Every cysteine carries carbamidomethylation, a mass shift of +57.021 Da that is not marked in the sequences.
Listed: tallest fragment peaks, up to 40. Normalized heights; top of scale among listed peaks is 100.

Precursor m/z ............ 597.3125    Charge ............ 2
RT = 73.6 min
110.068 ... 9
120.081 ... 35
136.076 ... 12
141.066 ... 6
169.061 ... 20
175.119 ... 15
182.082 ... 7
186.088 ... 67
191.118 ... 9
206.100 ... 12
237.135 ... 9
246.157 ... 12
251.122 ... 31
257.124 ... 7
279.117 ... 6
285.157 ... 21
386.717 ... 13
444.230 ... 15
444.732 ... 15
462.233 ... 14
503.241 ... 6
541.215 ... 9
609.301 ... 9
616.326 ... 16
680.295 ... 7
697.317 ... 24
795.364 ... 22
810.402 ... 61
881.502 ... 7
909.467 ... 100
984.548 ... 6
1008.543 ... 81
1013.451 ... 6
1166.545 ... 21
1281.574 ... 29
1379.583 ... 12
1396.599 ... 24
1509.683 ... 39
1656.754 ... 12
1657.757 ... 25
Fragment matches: 182.082 y1; 541.215 y4; 697.317 y5; 810.402 y6; 909.467 y7; 1008.543 y8; 186.088 b2; 285.157 b3; 881.502 b8; 680.295 y5-NH3; 169.061 b2-NH3; 136.076 immonium Y
Plausible peptides:
  GQVVIRPMMY (very strong)
Modifications: none | Formula: C53H88N14O13S2 | Calculated mass: 1192.6097 Da | Precursor error: +0.6 ppm | Matched intensity: 49% | Cleavages seen: 7 of 9 | Termini: one end was not made by the enzyme

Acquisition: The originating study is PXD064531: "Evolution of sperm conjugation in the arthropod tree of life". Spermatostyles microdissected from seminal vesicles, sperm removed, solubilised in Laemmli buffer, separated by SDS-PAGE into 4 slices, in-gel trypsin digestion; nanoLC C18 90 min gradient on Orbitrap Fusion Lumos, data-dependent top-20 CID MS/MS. Sample conditions: organism: Cuerna striata; material: spermatostyles (pooled from several males); extract: SDS-PAGE gel slice, in-gel tryptic digest; fraction: gel slice 2. The enzyme used for digestion was trypsin. Acquisition was done on Orbitrap Fusion Lumos.